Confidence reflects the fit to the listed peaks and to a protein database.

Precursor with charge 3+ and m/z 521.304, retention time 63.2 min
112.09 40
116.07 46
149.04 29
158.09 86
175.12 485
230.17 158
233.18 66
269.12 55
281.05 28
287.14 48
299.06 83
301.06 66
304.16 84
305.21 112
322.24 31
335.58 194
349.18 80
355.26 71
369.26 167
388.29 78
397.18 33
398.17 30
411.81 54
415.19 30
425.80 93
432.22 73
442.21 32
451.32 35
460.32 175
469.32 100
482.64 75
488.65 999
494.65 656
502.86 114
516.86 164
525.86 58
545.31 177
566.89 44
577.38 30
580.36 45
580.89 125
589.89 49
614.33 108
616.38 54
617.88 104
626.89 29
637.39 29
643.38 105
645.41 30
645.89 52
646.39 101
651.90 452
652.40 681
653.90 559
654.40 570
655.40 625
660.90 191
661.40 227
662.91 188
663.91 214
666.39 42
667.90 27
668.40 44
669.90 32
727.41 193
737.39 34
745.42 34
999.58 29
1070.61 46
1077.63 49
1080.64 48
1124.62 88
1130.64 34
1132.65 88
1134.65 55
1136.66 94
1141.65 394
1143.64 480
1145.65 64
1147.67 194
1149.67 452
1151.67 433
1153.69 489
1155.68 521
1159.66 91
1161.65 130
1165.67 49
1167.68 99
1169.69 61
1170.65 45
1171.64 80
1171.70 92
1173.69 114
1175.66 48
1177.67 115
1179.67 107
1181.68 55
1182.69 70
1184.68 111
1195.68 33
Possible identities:
1. (+304.21)-K(+304.21)LS(+79.97)LQER: 99%
Molecular formula: C53[13C]14H119N14[15N]4O21P; Theoretical neutral mass: 1560.8886 Da; Bond coverage: 6 of 6; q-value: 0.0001; Residues whose order the peaks leave open: none
What each peak is:
Imm-R-NH3: 112.09
y1-NH3: 158.09
y1: 175.12
y2-NH3: 287.14
y2: 304.16
cleaved tag: 305.21
b1++: 369.26
y3-NH3: 415.19
b2++: 425.80
y3: 432.22
b3-H3PO4++: 460.32
p-H3PO4+++: 488.65
b4-H3PO4++: 516.86
y4: 545.31
b5-H3PO4++: 580.89
y5-H3PO4: 614.33
b6-H3PO4++: 645.41
y6-H3PO4: 727.41

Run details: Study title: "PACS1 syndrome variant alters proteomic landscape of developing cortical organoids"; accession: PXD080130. The sample comes from Homo sapiens. Experimental condition: material: cortical organoids. Digestion of the proteins employed trypsin. Fragmentation: HCD; instrument: Orbitrap Fusion Lumos.